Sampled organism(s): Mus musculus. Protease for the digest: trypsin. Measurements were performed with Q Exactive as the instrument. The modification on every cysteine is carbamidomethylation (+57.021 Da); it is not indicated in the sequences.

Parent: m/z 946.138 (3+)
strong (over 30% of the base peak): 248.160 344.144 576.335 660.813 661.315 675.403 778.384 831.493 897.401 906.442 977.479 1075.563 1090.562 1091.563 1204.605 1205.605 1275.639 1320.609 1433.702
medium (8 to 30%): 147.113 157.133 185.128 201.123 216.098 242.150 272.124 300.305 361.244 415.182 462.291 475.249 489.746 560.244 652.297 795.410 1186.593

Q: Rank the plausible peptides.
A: ALQEAHQQALDDLQAEEDK[+27.9949]VNTLTK
Estimated confidence: 0.90

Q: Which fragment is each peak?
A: {"147.113": "y1+ +K", "248.160": "y2+ +T", "361.244": "y3+ +L", "462.291": "y4+ +T", "576.335": "y5+ +N", "675.403": "y6+ +V", "831.493": "y7+ +K[+27.9949]", "1075.563": "y9+ +ED", "1204.605": "y10+ +E", "1275.639": "y11+ +A", "185.128": "b2+ +AL", "778.384": "b7+", "906.442": "b8+ +Q", "977.479": "b9+ +A", "1090.562": "b10+ +L", "1320.609": "b12+ +DD", "660.813": "b12++", "1433.702": "b13+ +L", "1186.593": "y10-H2O+", "652.297": "b12-NH3++", "157.133": "a2+", "216.098": "internal-NT", "242.150": "internal-LQ", "272.124": "internal-DK[+27.9949]", "344.144": "internal-LDD", "415.182": "internal-ALDD", "661.315": "b12++ isotope", "1091.563": "b10+ isotope", "1205.605": "y10+ isotope"}